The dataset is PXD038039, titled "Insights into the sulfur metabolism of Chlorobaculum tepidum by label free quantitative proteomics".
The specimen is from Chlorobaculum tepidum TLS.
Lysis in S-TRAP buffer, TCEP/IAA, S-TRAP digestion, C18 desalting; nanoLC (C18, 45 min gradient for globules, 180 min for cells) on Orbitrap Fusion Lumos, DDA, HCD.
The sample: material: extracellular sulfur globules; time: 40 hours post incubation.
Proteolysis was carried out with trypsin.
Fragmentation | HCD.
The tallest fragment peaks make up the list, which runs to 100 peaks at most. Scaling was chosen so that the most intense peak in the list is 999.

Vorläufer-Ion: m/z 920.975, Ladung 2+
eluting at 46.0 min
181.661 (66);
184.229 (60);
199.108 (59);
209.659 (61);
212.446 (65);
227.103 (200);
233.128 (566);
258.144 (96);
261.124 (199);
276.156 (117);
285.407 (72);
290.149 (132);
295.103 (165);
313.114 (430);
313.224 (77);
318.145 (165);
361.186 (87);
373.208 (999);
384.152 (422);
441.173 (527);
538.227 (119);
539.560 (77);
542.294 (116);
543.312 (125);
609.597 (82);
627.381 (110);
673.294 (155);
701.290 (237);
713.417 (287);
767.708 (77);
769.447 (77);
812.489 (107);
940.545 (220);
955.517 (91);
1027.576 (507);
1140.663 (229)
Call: [Gln->pyro-Glu]-QSNAGPYISGAVGLGLPEK
ID confidence: 99%
Could also be: none close
Formula: C82H129N21O27; Matched intensity: 83%; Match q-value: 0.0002; From protein: Hemagglutinin-related protein (CT0068, Q8KGA0); Position in protein: 40-58; Taxon: Chlorobaculum tepidum; Precursor neutral mass: 1839.935 Da; Residues the ladder does not order: Q1-N3, G10-A11, G13-L14, G15-L16, E18-K19
Annotation: 199.11 = PE-CO internal, 227.10 = PE internal, 233.13 = PY-CO internal, 258.14 = y2-H2O, 261.12 = PY internal, 276.16 = y2, 295.10 = b3-H2O, 313.11 = b3, 318.15 = GPY internal, 373.21 = y3, 384.15 = b4, 441.17 = b5, 538.23 = b6, 543.31 = y5, 673.29 = a7, 701.29 = b7, 713.42 = y7, 812.49 = y8, 940.55 = y10, 1027.58 = y11, 1140.66 = y12